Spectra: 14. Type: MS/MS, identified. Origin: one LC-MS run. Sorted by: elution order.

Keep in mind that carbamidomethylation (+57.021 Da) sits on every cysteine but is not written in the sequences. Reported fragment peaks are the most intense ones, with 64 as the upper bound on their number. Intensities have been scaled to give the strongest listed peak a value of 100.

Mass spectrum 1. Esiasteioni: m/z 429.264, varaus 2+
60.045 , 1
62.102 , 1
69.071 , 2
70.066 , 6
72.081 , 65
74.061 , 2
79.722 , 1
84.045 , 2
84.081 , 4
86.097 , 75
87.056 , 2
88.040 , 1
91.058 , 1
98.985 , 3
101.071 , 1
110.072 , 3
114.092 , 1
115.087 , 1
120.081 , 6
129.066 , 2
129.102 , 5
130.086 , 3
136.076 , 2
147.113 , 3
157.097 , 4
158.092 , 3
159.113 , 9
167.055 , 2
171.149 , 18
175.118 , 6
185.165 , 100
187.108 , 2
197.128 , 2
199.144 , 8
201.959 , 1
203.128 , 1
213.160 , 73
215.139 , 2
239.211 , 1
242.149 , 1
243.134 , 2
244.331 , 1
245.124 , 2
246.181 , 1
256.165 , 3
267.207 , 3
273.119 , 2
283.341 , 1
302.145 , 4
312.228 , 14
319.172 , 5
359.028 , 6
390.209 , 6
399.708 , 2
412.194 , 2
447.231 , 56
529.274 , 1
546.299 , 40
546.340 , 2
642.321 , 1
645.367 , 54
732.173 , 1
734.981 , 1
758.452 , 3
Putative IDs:
- VIVVGAGSR, 99%
Modified residues: none
Formula: C37H68N12O11
Theoretical neutral mass: 856.5131 Da
Taxon: Dicentrarchus labrax
Measured neutral mass: 856.513 Da
Assignments:
175.118 y1
319.172 y3
390.209 y4
447.231 y5
546.299 y6
645.367 y7
758.452 y8
213.160 b2
312.228 b3
158.092 y1-NH3
245.124 y2-NH3
302.145 y3-NH3
529.274 y6-NH3
185.165 a2
101.071 int. GA-CO
129.066 int. GA
129.102 int. VG-CO
157.097 int. VG
171.149 int. VV-CO
199.144 int. VV
256.165 int. VVG
273.119 int. GAGS
60.045 Imm-S
72.081 Imm-V
86.097 Imm-L/I

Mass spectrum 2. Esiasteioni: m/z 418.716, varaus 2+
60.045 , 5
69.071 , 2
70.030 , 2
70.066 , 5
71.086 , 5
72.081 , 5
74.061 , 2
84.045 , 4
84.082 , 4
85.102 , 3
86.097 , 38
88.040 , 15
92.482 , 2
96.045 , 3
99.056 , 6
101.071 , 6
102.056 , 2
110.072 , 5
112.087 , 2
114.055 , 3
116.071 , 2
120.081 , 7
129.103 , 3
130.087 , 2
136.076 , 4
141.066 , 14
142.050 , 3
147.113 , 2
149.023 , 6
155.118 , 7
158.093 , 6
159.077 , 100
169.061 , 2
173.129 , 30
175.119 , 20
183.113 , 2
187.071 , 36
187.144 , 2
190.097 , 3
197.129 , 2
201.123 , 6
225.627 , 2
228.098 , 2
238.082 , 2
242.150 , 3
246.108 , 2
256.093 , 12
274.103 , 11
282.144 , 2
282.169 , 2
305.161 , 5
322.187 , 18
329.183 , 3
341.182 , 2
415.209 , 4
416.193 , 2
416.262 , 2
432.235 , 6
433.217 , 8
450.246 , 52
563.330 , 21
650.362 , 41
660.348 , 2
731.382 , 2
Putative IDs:
- DASIQFR, 99%
Modified residues: none
Formula: C36H57N11O12
Theoretical neutral mass: 835.4188 Da
Taxon: Dicentrarchus labrax
Measured neutral mass: 835.417 Da
Assignments:
175.119 y1
322.187 y2
450.246 y3
563.330 y4
282.169 y4^2
650.362 y5
187.071 b2
274.103 b3
158.093 y1-NH3
305.161 y2-NH3
432.235 y3-H2O
433.217 y3-NH3
169.061 b2-H2O
256.093 b3-H2O
88.040 a1
159.077 a2
246.108 a3
173.129 int. SI-CO
183.113 int. SI-H2O
201.123 int. SI
242.150 int. IQ
329.183 int. SIQ
60.045 Imm-S
84.045 Imm-Q-NH3
86.097 Imm-L/I
101.071 Imm-Q
112.087 Imm-R-NH3
120.081 Imm-F

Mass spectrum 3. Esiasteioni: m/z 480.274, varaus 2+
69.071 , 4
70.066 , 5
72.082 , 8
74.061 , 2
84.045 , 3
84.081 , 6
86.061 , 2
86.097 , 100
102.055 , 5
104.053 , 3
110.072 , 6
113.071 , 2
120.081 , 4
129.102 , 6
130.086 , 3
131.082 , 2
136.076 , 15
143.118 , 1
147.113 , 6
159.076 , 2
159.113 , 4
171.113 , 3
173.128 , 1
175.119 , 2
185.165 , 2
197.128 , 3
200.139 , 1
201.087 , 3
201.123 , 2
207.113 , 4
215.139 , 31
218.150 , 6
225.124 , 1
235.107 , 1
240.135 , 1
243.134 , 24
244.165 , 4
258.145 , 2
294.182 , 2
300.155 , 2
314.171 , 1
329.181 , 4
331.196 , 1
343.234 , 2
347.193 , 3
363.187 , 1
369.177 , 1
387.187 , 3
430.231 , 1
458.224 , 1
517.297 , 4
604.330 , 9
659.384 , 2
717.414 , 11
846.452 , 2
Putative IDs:
- IEISGIEAK, 99%
Modified residues: none
Formula: C42H74N10O15
Theoretical neutral mass: 958.5335 Da
Taxon: Dicentrarchus labrax
Measured neutral mass: 958.533 Da
Assignments:
147.113 y1
218.150 y2
347.193 y3
517.297 y5
604.330 y6
717.414 y7
846.452 y8
243.134 b2
129.102 y1-H2O
130.086 y1-NH3
200.139 y2-H2O
201.123 y2-NH3
329.181 y3-H2O
225.124 b2-H2O
215.139 a2
143.118 int. GI-CO
171.113 int. GI
201.087 int. EA
240.135 int. ISG-H2O
258.145 int. ISG
300.155 int. GIE
314.171 int. IEA
387.187 int. EISG
84.045 Imm-E-H2O
84.081 Imm-K-NH3
86.097 Imm-L/I
102.055 Imm-E

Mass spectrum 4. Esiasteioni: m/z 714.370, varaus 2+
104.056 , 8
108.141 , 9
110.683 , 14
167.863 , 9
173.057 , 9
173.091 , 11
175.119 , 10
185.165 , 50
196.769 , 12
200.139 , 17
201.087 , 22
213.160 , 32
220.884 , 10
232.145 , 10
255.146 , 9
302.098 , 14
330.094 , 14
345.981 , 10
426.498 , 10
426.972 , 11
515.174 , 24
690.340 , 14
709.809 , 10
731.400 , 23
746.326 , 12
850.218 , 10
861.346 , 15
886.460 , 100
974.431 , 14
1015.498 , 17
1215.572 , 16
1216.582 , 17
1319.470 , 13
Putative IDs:
- LVAEEPVSEVEAR, 90%
Modified residues: none
Formula: C61H102N16O23
Theoretical neutral mass: 1426.7304 Da
Taxon: Dicentrarchus labrax
Measured neutral mass: 1426.725 Da
Assignments:
175.119 y1
690.340 y6
886.460 y8
1015.498 y9
1215.572 y11
213.160 b2
185.165 a2
173.091 int. AE-CO
201.087 int. AE
1216.582 y11 M+1

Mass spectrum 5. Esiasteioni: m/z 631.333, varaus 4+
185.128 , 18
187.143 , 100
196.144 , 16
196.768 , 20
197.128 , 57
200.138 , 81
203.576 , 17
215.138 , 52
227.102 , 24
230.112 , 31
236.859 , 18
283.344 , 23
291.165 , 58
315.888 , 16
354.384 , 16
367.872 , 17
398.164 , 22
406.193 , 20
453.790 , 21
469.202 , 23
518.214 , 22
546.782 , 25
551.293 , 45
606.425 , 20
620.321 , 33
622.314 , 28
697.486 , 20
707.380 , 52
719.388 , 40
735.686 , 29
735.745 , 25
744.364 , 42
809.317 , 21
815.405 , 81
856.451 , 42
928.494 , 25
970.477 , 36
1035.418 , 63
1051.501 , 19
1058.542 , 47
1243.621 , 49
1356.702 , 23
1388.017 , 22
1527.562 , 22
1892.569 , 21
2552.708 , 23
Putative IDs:
- LTAGLKPGQDANLGQTTHVTLDGSK, 90%
Modified residues: none
Formula: C107H180N32O38
Theoretical neutral mass: 2521.3136 Da
Measured neutral mass: 2521.303 Da
Assignments:
291.165 y3
406.193 y4
620.321 y6
719.388 y7
856.451 y8
1058.542 y10
1243.621 y12
622.314 y12^2
1356.702 y13
215.138 b2
197.128 b2-H2O
187.143 a2
230.112 int. TAG
398.164 int. PGQD
469.202 int. PGQDA

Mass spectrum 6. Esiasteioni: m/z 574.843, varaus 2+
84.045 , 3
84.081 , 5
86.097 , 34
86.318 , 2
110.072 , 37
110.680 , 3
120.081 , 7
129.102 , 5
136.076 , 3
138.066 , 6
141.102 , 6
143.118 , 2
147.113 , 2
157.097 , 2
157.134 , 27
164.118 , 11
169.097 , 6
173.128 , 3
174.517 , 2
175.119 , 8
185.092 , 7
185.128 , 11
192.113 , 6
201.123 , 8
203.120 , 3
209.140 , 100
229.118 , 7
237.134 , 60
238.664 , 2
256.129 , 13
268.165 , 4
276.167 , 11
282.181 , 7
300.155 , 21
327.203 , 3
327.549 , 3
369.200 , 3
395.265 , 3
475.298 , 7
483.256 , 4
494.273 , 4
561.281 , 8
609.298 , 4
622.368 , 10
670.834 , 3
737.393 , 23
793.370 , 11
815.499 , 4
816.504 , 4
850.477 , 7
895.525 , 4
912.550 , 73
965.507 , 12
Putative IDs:
- HVPALLLETR, 90%
Modified residues: none
Formula: C52H89N15O14
Theoretical neutral mass: 1147.6713 Da
Taxon: Dicentrarchus labrax
Measured neutral mass: 1147.671 Da
Assignments:
175.119 y1
276.167 y2
815.499 y7
912.550 y8
237.134 b2
895.525 y8-NH3
209.140 a2
141.102 int. PA-CO
169.097 int. PA
268.165 int. VPA
282.181 int. PAL
395.265 int. PALL
84.045 Imm-E-H2O
86.097 Imm-L/I
110.072 Imm-H
816.504 y7 M+1
Further peaks fit a co-eluting peptide: ALDIDFATRK/2 at m/z 575.32, with y1 147.113, b2 185.128, b3 300.155, y4 475.298, y5 622.368, y6 737.393, y7 850.477, y8 965.507

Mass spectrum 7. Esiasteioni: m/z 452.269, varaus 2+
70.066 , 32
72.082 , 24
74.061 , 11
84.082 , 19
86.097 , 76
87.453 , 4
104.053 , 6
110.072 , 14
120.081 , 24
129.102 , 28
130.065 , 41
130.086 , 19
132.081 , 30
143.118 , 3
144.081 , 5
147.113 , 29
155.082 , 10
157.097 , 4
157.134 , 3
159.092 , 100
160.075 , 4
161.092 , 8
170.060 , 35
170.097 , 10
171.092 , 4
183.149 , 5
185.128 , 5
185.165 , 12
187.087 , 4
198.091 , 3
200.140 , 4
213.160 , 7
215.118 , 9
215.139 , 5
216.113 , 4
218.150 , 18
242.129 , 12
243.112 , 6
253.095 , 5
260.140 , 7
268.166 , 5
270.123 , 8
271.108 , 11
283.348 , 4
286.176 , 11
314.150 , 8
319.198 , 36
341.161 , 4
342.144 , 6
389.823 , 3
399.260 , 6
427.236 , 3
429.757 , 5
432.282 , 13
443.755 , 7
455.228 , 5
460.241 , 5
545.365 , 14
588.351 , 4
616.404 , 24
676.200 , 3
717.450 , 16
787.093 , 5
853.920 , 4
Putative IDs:
- WTALITAK, 99%
Modified residues: none
Formula: C43H70N10O11
Theoretical neutral mass: 902.5226 Da
Taxon: Dicentrarchus labrax
Measured neutral mass: 902.523 Da
Assignments:
147.113 y1
218.150 y2
319.198 y3
432.282 y4
545.365 y5
616.404 y6
717.450 y7
129.102 y1-H2O
130.086 y1-NH3
200.140 y2-H2O
270.123 b2-H2O
341.161 b3-H2O
260.140 a2
443.755 parent-NH3^2
157.134 int. AL-CO
185.128 int. AL
215.139 int. IT
268.166 int. TAL-H2O
286.176 int. TAL
399.260 int. TALI
74.061 Imm-T
84.082 Imm-K-NH3
86.097 Imm-L/I
159.092 Imm-W

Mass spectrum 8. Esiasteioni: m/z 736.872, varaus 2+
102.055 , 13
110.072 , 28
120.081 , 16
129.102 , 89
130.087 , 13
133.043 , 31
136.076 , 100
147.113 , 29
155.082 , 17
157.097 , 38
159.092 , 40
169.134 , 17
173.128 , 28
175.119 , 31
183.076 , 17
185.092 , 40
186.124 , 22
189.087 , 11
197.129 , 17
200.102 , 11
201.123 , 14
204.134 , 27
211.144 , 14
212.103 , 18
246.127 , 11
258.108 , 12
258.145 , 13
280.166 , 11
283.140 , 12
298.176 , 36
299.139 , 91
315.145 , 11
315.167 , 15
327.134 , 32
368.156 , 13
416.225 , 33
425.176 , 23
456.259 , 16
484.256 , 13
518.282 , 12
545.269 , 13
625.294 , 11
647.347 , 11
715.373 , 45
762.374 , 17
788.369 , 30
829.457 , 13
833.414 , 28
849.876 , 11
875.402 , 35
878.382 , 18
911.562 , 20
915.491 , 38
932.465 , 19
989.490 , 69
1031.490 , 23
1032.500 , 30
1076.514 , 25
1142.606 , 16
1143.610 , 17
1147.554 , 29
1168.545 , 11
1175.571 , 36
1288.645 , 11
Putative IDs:
- SPLWGSQAQEIEK, 99%
Modified residues: none
Formula: C65H101N17O22
Theoretical neutral mass: 1471.7307 Da
Taxon: Dicentrarchus labrax
Measured neutral mass: 1471.729 Da
Assignments:
147.113 y1
518.282 y4
932.465 y8
989.490 y9
1175.571 y10
1288.645 y11
185.092 b2
298.176 b3
484.256 b4
129.102 y1-H2O
130.087 y1-NH3
258.145 y2-H2O
280.166 b3-H2O
157.097 a2
456.259 a4
102.055 Imm-E
159.092 Imm-W
Further peaks fit a co-eluting peptide: YYAGWADKWEGK/2 at m/z 737.34, with y2 204.134, b2 327.134, y5 647.347, y6 762.374, y7 833.414, y9 1076.514, y10 1147.554

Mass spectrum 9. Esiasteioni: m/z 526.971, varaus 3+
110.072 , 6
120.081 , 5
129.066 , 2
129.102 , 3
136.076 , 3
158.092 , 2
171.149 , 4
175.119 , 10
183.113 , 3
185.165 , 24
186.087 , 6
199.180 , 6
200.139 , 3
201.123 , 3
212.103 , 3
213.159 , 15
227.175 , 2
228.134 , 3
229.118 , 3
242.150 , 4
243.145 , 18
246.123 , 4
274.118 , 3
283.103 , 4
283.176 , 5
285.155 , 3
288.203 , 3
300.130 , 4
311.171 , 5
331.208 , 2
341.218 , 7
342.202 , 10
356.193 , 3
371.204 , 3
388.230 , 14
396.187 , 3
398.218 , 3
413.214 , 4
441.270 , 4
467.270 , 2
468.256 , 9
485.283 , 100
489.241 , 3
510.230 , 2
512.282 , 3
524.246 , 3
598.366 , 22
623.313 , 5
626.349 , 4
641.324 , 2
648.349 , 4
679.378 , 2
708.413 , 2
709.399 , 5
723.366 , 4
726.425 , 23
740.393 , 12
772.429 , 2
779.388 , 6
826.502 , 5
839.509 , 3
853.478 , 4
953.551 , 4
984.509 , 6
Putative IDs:
- IVEVGQNLQIPGGVR, 99%
Modified residues: none
Formula: C69H119N21O21
Theoretical neutral mass: 1577.8889 Da
Measured neutral mass: 1577.891 Da
Assignments:
175.119 y1
331.208 y3
388.230 y4
485.283 y5
243.145 y5^2
598.366 y6
726.425 y7
839.509 y8
953.551 y9
213.159 b2
342.202 b3
441.270 b4
626.349 b6
740.393 b7
853.478 b8
158.092 y1-NH3
371.204 y4-NH3
468.256 y5-NH3
709.399 y7-NH3
723.366 b7-NH3
185.165 a2
186.087 int. GQ
200.139 int. NL-CO
201.123 int. VE-CO
212.103 int. PGG
228.134 int. NL
229.118 int. VE
242.150 int. LQ
285.155 int. VGQ
300.130 int. GQN
311.171 int. PGGV
356.193 int. QNL
413.214 int. GQNL

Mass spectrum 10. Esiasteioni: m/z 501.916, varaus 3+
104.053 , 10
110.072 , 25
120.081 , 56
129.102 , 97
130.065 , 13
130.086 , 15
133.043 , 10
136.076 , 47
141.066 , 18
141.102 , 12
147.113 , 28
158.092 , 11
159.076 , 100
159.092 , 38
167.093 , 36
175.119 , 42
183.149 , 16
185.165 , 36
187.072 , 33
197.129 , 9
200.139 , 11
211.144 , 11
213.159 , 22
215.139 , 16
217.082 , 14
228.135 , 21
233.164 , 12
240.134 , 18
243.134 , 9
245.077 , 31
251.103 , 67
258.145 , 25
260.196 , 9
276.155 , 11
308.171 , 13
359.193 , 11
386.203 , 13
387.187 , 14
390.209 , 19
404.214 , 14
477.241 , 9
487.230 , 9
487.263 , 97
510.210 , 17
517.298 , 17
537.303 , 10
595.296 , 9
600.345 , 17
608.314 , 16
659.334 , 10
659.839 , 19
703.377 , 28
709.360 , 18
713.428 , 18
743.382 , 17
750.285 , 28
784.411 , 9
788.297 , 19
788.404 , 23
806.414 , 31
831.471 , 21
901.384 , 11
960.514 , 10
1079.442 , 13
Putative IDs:
- DADELEKWIQEK, 99%
Modified residues: none
Formula: C66H102N16O24
Theoretical neutral mass: 1502.7253 Da
Taxon: Dicentrarchus labrax
Measured neutral mass: 1502.726 Da
Assignments:
147.113 y1
276.155 y2
404.214 y3
517.298 y4
703.377 y5
831.471 y6
960.514 y7
537.303 y8^2
659.334 y10^2
187.072 b2
129.102 y1-H2O
130.086 y1-NH3
258.145 y2-H2O
386.203 y3-H2O
387.187 y3-NH3
159.076 a2
159.092 Imm-W

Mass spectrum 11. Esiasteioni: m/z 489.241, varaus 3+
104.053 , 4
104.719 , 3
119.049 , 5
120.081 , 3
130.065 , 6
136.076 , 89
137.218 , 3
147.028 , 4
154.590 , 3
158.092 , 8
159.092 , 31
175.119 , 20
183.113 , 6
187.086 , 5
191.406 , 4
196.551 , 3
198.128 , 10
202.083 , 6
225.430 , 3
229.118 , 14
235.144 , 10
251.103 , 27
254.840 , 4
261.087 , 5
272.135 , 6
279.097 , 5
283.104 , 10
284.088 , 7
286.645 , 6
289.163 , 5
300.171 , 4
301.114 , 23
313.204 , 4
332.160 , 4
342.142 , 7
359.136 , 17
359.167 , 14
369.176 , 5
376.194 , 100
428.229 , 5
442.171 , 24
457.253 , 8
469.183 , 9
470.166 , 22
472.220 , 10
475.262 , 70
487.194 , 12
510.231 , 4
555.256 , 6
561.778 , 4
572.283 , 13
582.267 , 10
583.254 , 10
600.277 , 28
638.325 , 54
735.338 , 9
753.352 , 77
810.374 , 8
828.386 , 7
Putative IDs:
- QGDWLIDYVSNR, 99%
Modified residues: none
Formula: C65H96N18O21
Theoretical neutral mass: 1464.6997 Da
Taxon: Dicentrarchus labrax
Measured neutral mass: 1464.701 Da
Assignments:
175.119 y1
289.163 y2
376.194 y3
475.262 y4
638.325 y5
753.352 y6
301.114 b3
487.194 b4
600.277 b5
828.386 b7
272.135 y2-NH3
359.167 y3-NH3
457.253 y4-H2O
735.338 y6-H2O
283.104 b3-H2O
284.088 b3-NH3
469.183 b4-H2O
470.166 b4-NH3
582.267 b5-H2O
583.254 b5-NH3
810.374 b7-H2O
158.092 a2
572.283 a5
202.083 int. SN
229.118 int. ID
251.103 int. DY-CO
279.097 int. DY
300.171 int. WL
359.136 int. GDW
472.220 int. GDWL
136.076 Imm-Y
159.092 Imm-W

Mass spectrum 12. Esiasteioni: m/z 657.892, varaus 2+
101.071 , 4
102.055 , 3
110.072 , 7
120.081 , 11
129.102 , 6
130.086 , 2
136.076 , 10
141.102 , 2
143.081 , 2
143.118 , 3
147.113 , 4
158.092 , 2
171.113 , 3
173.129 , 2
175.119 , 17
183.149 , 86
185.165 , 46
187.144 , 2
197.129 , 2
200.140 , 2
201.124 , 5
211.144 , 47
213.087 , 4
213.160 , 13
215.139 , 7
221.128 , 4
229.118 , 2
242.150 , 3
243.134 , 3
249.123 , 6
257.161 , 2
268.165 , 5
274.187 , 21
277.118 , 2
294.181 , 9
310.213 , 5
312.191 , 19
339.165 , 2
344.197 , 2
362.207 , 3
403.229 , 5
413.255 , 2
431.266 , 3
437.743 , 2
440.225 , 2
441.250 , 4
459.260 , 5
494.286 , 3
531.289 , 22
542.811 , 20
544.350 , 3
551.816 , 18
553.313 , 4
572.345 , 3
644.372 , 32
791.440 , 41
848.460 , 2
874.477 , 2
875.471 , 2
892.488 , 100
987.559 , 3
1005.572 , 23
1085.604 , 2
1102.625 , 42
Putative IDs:
- VLPIAQAYQALK, 90%
Modified residues: none
Formula: C62H103N15O16
Theoretical neutral mass: 1313.7707 Da
Measured neutral mass: 1313.769 Da
Assignments:
147.113 y1
892.488 y8
1005.572 y9
1102.625 y10
551.816 y10^2
213.160 b2
310.213 b3
129.102 y1-H2O
130.086 y1-NH3
1085.604 y10-NH3
185.165 a2
101.071 Imm-Q
136.076 Imm-Y

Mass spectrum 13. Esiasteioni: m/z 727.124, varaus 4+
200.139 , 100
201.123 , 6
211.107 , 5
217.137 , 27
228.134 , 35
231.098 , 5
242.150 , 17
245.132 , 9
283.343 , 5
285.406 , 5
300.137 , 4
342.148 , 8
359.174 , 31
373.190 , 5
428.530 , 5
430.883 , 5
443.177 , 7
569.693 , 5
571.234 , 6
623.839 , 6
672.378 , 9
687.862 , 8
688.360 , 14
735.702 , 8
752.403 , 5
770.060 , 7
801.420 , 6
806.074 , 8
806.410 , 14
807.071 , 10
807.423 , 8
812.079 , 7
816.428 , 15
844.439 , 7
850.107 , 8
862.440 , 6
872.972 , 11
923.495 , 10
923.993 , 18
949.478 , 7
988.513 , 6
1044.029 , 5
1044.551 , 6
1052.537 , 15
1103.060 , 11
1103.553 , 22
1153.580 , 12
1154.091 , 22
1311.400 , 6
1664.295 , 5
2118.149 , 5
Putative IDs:
- NLMLQTTEETIEKEFNSLRPGAVER, 90%
Modified residues: none
Formula: C124H205N35O43S
Theoretical neutral mass: 2904.4651 Da
Taxon: Dicentrarchus labrax
Measured neutral mass: 2904.467 Da
Assignments:
687.862 y12^2
816.428 y14^2
872.972 y15^2
923.495 y16^2
1052.537 y18^2
1103.060 y19^2
1153.580 y20^2
812.079 y21^3
228.134 b2
359.174 b3
807.423 y14-H2O^2
1044.029 y18-NH3^2
211.107 b2-NH3
342.148 b3-NH3
200.139 a2
201.123 int. SL
217.137 int. LM-CO
231.098 int. TE
242.150 int. LQ
245.132 int. LM
373.190 int. MLQ
923.993 y16^2 M+1
1103.553 y19^2 M+1
1154.091 y20^2 M+1

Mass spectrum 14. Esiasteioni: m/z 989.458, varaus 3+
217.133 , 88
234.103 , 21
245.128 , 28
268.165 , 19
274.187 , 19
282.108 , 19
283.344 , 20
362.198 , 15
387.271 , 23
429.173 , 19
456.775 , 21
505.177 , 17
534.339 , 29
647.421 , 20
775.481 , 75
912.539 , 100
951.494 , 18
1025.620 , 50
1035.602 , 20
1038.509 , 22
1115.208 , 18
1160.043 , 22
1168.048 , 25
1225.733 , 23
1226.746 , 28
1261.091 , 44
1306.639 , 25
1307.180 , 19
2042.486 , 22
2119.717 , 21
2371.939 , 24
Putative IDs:
- SNPFGESGDSTSEDSEDSILHQLFIVR, 90%
Modified residues: none
Formula: C126H192N34O49
Theoretical neutral mass: 2965.3577 Da
Taxon: Dicentrarchus labrax
Measured neutral mass: 2965.352 Da
Assignments:
274.187 y2
387.271 y3
534.339 y4
647.421 y5
775.481 y6
912.539 y7
456.775 y7^2
1025.620 y8
1225.733 y10
1038.509 y18^2
1168.048 y21^2
1261.091 y23^2
282.108 b3-NH3
429.173 b4-NH3
217.133 int. PF-CO
245.128 int. PF
1226.746 y10 M+1

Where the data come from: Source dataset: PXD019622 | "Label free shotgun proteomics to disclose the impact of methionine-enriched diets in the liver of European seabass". Organism of origin: Dicentrarchus labrax. The sample: material: liver; time: 85 days of feeding. Protease: trypsin. The spectra were recorded on Q Exactive.